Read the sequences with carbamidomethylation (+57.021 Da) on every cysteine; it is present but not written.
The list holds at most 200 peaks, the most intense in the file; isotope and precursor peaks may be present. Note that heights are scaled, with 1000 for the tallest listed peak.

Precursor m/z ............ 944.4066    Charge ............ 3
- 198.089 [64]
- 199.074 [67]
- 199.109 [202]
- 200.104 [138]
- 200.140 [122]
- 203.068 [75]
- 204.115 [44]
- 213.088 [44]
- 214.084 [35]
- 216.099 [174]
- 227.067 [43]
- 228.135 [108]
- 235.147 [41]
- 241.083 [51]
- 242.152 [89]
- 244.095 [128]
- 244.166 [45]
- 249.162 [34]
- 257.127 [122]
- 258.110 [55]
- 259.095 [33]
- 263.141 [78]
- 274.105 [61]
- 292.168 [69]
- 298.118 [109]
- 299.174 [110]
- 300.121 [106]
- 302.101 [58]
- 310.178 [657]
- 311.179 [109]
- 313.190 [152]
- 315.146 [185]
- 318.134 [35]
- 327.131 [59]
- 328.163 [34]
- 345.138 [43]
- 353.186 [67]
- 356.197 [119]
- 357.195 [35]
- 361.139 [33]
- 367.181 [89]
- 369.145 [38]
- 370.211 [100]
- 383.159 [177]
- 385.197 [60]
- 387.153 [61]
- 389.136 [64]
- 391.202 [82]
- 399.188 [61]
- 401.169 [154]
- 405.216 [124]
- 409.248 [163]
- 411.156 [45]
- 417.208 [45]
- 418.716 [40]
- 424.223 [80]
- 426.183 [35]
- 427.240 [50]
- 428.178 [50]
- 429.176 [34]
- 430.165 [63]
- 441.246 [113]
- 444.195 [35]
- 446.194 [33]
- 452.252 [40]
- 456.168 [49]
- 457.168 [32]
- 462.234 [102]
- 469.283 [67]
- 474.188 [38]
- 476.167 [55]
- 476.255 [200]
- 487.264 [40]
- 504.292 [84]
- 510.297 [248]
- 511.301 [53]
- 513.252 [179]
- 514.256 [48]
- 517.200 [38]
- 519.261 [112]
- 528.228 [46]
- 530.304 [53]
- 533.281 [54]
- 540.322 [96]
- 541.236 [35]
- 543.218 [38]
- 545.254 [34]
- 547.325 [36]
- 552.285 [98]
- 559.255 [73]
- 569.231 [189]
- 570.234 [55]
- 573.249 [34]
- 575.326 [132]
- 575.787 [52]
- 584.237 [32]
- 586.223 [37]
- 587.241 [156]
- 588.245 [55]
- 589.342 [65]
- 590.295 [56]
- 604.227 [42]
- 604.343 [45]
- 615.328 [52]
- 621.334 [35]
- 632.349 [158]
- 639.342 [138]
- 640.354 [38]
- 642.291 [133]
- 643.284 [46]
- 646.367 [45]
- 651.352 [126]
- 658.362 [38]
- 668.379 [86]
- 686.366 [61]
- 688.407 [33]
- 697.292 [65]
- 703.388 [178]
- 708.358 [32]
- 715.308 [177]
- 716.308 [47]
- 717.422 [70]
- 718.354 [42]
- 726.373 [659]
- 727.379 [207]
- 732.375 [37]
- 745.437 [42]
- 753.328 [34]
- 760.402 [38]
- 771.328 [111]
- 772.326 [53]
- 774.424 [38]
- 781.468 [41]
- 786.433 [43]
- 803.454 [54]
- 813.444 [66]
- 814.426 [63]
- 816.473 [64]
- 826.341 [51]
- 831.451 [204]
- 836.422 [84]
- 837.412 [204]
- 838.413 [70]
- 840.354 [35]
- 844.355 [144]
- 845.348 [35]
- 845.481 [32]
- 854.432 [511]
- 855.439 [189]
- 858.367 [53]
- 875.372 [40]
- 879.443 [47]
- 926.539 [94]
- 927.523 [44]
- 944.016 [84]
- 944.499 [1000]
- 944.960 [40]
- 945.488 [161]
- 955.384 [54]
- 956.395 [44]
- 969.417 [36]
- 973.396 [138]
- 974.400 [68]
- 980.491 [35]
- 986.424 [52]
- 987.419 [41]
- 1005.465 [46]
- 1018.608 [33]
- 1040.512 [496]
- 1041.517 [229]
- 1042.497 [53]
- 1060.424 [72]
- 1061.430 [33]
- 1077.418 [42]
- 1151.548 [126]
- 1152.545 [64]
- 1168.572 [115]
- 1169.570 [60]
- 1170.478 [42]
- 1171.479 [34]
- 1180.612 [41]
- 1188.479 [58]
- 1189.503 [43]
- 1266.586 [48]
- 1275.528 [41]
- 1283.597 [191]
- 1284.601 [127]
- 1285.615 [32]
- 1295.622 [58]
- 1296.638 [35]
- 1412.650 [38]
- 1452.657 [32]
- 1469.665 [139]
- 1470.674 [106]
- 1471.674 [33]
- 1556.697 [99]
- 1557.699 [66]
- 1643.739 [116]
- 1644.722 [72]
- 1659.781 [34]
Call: SDPTWQEESQSSGEDQWQSETVYK, 99%
Molecular formula: C120H171N31O49
Calculated mass: 2830.1842 Da
Matched intensity: 50%
Cleavages seen: 20 of 23
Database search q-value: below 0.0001
Protein match: Vitellogenin (A0A8R2M827)
Residues: 1665-1688
Measured neutral mass: 2830.198 Da
Matched peaks: [(310.178, "y2"), (409.248, "y3"), (510.297, "y4"), (639.342, "y5"), (726.373, "y6"), (854.432, "y7"), (1040.512, "y8"), (1168.572, "y9"), (1283.597, "y10"), (1412.650, "y11"), (1469.665, "y12"), (1556.697, "y13"), (1643.739, "y14"), (203.068, "b2"), (300.121, "b3"), (401.169, "b4"), (715.308, "b6"), (844.355, "b7"), (973.396, "b8"), (1060.424, "b9"), (1188.479, "b10"), (1275.528, "b11"), (292.168, "y2-H2O"), (621.334, "y5-H2O"), (708.358, "y6-H2O"), (836.422, "y7-H2O"), (837.412, "y7-NH3"), (418.716, "y7-H2O(2+)"), (1151.548, "y9-NH3"), (575.787, "y9-H2O(2+)"), (383.159, "b4-H2O"), (697.292, "b6-H2O"), (826.341, "b7-H2O"), (955.384, "b8-H2O"), (1170.478, "b10-H2O"), (198.089, "int(SQ-H2O)"), (199.109, "int(PT)"), (213.088, "int(DP)"), (216.099, "int(SQ)"), (235.147, "int(VY-CO)"), (241.083, "int(EE-H2O)"), (244.095, "int(DQ)"), (258.110, "int(QE)"), (259.095, "int(EE)"), (263.141, "int(VY)"), (274.105, "int(SGE)"), (302.101, "int(GED)"), (315.146, "int(WQ)"), (318.134, "int(SET)"), (361.139, "int(SSGE)"), (369.145, "int(QEE-H2O)"), (387.153, "int(QEE)"), (389.136, "int(SGED)"), (446.194, "int(QSET)"), (474.188, "int(QEES)"), (513.252, "int(PTWQ)"), (642.291, "int(PTWQE)"), (311.179, "y2 isotope"), (511.301, "y4 isotope"), (514.256, "int(PTWQ) isotope"), (716.308, "b6 isotope"), (727.379, "y6 isotope"), (838.413, "y7-NH3 isotope"), (855.439, "y7 isotope"), (956.395, "b8-H2O isotope"), (974.400, "b8 isotope"), (1041.517, "y8 isotope"), (1061.430, "b9 isotope"), (1152.545, "y9-NH3 isotope"), (1169.570, "y9 isotope"), (1171.479, "b10-H2O isotope"), (1284.601, "y10 isotope"), (1285.615, "y10 2nd isotope"), (1470.674, "y12 isotope"), (1471.674, "y12 2nd isotope"), (1557.699, "y13 isotope")]

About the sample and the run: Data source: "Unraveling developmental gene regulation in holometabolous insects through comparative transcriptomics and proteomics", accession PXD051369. Source species: Bombyx mori. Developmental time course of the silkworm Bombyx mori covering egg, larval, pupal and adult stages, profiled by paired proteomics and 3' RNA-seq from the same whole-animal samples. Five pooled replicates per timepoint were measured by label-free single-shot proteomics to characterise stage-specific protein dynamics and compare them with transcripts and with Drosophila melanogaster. Sample details: material: whole animal; time: egg, freshly laid (white); stage: egg. The protease used was trypsin. Fragmentation by HCD; spectra measured on Orbitrap Exploris 480.